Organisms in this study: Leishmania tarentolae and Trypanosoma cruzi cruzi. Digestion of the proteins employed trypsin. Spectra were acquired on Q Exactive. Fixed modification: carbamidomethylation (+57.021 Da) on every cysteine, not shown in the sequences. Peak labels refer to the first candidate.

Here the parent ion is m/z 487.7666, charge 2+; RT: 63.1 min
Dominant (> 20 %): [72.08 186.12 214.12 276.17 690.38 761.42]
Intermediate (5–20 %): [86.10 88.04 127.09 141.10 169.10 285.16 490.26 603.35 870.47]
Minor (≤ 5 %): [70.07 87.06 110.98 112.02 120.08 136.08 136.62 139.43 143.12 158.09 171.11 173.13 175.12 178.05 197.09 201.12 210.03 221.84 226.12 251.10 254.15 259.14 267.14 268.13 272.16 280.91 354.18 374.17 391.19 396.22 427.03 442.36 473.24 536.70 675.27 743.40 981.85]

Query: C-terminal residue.
R, that is, arginine.

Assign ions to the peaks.
m/z 72.08: imm. V
m/z 86.10: imm. L/I
m/z 87.06: a1
m/z 88.04: imm. D
m/z 143.12: int VA-CO
m/z 158.09: y1-NH3
m/z 171.11: int VA
m/z 173.13: int SI-CO
m/z 175.12: y1
m/z 186.12: a2
m/z 197.09: b2-NH3
m/z 201.12: int SI
m/z 214.12: b2
m/z 254.15: int ASI-H2O
m/z 259.14: y2-NH3
m/z 267.14: b3-H2O
m/z 268.13: b3-NH3
m/z 272.16: int ASI
m/z 276.17: y2
m/z 285.16: b3
m/z 354.18: b4-H2O
m/z 374.17: y3-NH3
m/z 391.19: y3
m/z 473.24: y4-NH3
m/z 490.26: y4
m/z 603.35: y5
m/z 690.38: y6
m/z 743.40: y7-H2O
m/z 761.42: y7

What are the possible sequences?
NVASIVDTR (almost certain)

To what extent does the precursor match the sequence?
Since the calculated m/z is 487.7669, the error works out to -0.6 ppm.